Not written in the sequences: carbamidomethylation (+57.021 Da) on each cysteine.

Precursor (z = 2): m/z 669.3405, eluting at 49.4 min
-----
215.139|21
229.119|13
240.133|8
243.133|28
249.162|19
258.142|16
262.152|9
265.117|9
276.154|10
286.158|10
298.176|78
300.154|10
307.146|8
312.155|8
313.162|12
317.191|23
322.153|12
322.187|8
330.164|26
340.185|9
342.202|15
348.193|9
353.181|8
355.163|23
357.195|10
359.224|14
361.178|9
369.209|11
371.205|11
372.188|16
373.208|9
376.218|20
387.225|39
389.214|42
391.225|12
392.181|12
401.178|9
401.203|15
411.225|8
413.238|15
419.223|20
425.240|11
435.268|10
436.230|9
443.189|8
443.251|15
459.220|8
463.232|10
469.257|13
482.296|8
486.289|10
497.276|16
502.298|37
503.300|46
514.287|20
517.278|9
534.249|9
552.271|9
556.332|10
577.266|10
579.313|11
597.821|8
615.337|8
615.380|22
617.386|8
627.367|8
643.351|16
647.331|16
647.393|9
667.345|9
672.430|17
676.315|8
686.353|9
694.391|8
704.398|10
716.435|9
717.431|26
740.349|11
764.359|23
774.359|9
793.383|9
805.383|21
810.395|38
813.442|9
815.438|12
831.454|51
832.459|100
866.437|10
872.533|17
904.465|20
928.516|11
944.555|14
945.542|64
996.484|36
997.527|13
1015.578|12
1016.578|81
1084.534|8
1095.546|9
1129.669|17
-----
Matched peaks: [(419.223, "y4+"), (534.249, "y5+"), (647.331, "y6+"), (810.395, "y7+"), (996.484, "y8+"), (1095.546, "y9+"), (243.133, "b2+"), (342.202, "b3+"), (215.139, "a2+")]
Match: LEVWYIDANSK, 90%
Modifications: none | Chemical formula: C62H92N14O19 | Monoisotopic mass: 1336.6663 Da | Precursor error: +0.1 ppm | Intensity explained: 11% | Bonds covered: 6 of 10 | Neutral mass: 1336.666 Da | Order not fixed by the main ion series: L1-E2, A8-K11

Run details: The biological source of the sample is Arabidopsis thaliana. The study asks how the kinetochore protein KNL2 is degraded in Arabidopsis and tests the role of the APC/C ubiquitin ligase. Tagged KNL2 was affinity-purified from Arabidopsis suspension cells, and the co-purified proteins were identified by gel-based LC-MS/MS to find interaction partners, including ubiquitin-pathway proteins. Sample details: extract: IgG bead affinity purification, in-gel tryptic digest. Proteins were subjected to digestion with trypsin. Spectrometer: maXis.